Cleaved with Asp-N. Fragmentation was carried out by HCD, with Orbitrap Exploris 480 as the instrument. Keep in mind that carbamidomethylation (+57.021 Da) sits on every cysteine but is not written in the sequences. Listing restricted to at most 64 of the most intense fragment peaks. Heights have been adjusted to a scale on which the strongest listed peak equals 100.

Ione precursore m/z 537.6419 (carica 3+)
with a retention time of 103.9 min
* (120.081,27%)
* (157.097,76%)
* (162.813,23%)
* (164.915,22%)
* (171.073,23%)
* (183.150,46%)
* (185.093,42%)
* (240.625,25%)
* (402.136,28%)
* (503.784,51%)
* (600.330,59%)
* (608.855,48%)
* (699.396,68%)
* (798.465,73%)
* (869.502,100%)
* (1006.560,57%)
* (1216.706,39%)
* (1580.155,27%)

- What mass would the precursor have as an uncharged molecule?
  The expression (m/z − 1.00728) × 3 evaluates to 1609.904 Da.

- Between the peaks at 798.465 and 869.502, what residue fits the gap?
  A difference of 71.037 is observed; it matches alanine (A), residue mass 71.037.

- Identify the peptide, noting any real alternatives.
  PSPLPLHAVVWAPRA
Probability correct: 99%

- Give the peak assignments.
  * 600.33 = y5
* 699.40 = y6
* 798.47 = y7
* 869.50 = y8
* 1006.56 = y9
* 503.78 = y9^2+
* 1216.71 = y11
* 608.86 = y11^2+
* 185.09 = b2
* 157.10 = a2

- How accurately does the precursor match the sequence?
  Theory gives m/z 537.6437; the error is then -3.4 ppm.

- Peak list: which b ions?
  b2.

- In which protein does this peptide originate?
  Protein purity of essence (LOC113494523, A0A7E5VK81), residues 1025 to 1039.

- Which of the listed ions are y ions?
  y5, y6, y7, y8, y9 and y11.